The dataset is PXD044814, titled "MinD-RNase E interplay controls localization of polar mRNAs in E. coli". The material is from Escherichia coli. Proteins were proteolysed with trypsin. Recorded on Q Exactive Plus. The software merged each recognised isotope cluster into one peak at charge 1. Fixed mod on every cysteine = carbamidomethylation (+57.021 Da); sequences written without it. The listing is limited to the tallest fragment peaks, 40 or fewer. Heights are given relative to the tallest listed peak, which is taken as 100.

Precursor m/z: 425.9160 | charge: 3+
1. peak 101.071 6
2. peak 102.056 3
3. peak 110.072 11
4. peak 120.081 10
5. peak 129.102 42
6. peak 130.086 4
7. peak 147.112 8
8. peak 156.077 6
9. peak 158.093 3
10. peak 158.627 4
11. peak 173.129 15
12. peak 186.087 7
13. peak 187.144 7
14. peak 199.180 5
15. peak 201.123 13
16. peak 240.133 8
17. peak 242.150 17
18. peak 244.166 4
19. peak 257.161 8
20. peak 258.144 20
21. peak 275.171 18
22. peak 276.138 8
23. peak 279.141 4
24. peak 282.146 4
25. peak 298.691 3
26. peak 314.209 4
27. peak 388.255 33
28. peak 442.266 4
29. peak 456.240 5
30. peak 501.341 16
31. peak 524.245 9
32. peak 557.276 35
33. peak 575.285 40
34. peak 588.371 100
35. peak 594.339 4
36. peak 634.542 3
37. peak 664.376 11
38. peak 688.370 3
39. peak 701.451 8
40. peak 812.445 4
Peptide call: M[+15.9949]KPTTISLLQK 99%
Molecular formula: C56H102N14O17S | Theoretical neutral mass: 1274.7268 Da | Precursor error: -0.5 ppm | Matched intensity: 78% | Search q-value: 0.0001 | Protein match: 3-methyl-2-oxobutanoate hydroxymethyltransferase (panB, P31057) | Protein's organism: Escherichia coli
Matched peaks:
* 101.07 = immonium Q
* 129.10 = y1-H2O+
* 130.09 = y1-NH3+
* 147.11 = y1+
* 173.13 = IS-CO internal
* 201.12 = IS internal
* 242.15 = LQ internal
* 257.16 = y2-H2O+
* 258.14 = y2-NH3+
* 275.17 = y2+
* 276.14 = b2+
* 279.14 = b5-H2O++
* 314.21 = ISL internal
* 388.26 = y3+
* 442.27 = SLLQ internal
* 501.34 = y4+
* 557.28 = b5-H2O+
* 575.29 = b5+
* 588.37 = y5+
* 688.37 = b6+
* 701.45 = y6+